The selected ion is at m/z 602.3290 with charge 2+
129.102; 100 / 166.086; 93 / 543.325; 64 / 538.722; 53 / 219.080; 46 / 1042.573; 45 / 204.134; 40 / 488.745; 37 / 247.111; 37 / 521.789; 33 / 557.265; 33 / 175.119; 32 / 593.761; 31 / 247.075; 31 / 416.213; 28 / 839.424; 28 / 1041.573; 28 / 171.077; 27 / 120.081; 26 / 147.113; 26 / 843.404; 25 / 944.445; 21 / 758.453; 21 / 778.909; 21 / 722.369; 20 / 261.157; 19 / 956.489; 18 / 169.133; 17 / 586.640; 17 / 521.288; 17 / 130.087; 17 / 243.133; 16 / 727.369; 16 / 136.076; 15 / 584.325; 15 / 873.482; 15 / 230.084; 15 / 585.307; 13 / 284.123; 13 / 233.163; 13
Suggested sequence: KVHYLFPDGK
Est. probability: 99%
Precursor error: -1.1 ppm; Matched intensity: 27%; Cleavages seen: 5 of 9; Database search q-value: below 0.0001; Observed mass: 1202.643 Da; Order not shown by the fragments: K1-V2, Y4-F6, P7-D8
Identified fragments: 147.113 -> y1 | 204.134 -> y2 | 416.213 -> y4 | 839.424 -> y7 | 488.745 -> y8²⁺ | 129.102 -> y1-H2O | 130.087 -> y1-NH3 | 120.081 -> F immonium | 136.076 -> Y immonium

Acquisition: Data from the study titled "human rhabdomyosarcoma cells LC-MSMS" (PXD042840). In terms of species, the sample is from Homo sapiens. Experimental condition: strain: RD cell line; EV-A71 strain H; material: cells; medium: DMEM with 2% FBS; treatment: EV-A71 infection + vehicle (PBS); dose: MOI 0.01; time: 24 h. Protease for the digest: trypsin. Tandem mass spectra were obtained on Q Exactive HF by means of HCD fragmentation.